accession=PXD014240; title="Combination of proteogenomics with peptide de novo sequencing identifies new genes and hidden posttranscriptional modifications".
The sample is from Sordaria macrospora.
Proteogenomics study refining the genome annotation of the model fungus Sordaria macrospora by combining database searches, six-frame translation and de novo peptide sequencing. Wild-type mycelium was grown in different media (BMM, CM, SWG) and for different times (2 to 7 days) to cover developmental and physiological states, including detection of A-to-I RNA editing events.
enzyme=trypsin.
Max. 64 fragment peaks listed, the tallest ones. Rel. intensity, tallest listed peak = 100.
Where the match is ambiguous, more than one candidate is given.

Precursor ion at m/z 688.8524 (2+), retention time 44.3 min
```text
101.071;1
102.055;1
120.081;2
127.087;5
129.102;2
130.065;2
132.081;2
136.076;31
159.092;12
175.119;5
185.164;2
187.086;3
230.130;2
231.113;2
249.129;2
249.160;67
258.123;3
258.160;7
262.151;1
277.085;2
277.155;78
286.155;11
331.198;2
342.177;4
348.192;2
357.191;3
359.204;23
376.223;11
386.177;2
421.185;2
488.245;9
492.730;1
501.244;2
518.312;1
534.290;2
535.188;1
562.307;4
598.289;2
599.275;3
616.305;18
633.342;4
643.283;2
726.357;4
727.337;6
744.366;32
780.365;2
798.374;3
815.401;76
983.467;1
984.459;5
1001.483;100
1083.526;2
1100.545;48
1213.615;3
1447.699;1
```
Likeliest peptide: YLVWAQQEPSR
Probability correct: 99%
Also possible: none in contention
Modified residues: none
Chemical formula: C63H93N17O18
Bond coverage: 9 of 10
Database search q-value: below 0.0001
Species: Sordaria macrospora
Neutral mass: 1375.690 Da
Labelled peaks: 101.071 (immonium Q), 102.055 (immonium E), 136.076 (immonium Y), 159.092 (immonium W), 175.119 (y1), 230.130 (internal WA-CO), 249.160 (a2), 258.123 (internal WA), 258.160 (internal VW-CO), 262.151 (y2), 277.155 (b2), 286.155 (internal VW), 342.177 (y3-NH3), 357.191 (internal VWA), 359.204 (y3), 376.223 (b3), 488.245 (y4), 492.730 (y8-NH3(2+)), 501.244 (y8(2+)), 562.307 (b4), 598.289 (y5-H2O), 599.275 (y5-NH3), 616.305 (y5), 633.342 (b5), 726.357 (y6-H2O), 727.337 (y6-NH3), 744.366 (y6), 798.374 (y7-NH3), 815.401 (y7), 983.467 (y8-H2O), 984.459 (y8-NH3), 1001.483 (y8), 1083.526 (y9-NH3), 1100.545 (y9)